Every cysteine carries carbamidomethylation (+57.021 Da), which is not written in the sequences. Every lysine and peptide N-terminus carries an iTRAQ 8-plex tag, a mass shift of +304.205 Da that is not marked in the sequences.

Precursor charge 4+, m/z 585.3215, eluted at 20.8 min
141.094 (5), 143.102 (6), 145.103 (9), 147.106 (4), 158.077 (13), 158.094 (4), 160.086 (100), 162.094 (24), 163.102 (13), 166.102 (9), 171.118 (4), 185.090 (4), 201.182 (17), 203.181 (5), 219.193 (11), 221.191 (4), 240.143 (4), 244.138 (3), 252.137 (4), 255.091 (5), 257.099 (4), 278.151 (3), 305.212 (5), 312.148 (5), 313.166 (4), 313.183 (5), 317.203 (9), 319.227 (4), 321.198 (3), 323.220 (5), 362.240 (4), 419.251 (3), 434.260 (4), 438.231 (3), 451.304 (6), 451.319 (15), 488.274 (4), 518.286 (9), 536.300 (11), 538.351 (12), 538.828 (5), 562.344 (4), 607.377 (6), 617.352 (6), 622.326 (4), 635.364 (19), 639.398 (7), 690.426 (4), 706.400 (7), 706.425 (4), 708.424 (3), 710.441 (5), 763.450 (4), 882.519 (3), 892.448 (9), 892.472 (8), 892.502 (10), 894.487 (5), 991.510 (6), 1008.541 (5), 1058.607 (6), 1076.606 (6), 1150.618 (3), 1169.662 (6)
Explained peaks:
  305.212 whole tag
  362.240 b1
  451.319 y1
  518.286 b3-18
  536.300 b3
  538.351 y2
  607.377 a4
  617.352 b4-18
  635.364 b4
  639.398 y3
  706.400 b5
  710.441 y4
  763.450 y5-18
  882.519 y6
  892.472 b7
  1058.607 y8-18
  1076.606 y8
Top candidate: GSSVAEGVSPSPPTAATSK, 0.99
PTMs: only the fixed ones
Theoretical neutral mass: 2337.2637 Da
Precursor mass error: -2.9 ppm
Backbone bonds with an ion: 11 of 18
Protein's organism: Mus musculus
Measured neutral mass: 2337.257 Da
Order not shown by the fragments: E6-G7, V8-S11, T14-A15

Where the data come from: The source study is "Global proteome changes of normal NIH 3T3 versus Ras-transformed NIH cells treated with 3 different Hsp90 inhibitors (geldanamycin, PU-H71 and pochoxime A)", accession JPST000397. Species sampled: Mus musculus. enzyme=trypsin. Acquisition instrument: TripleTOF 5600.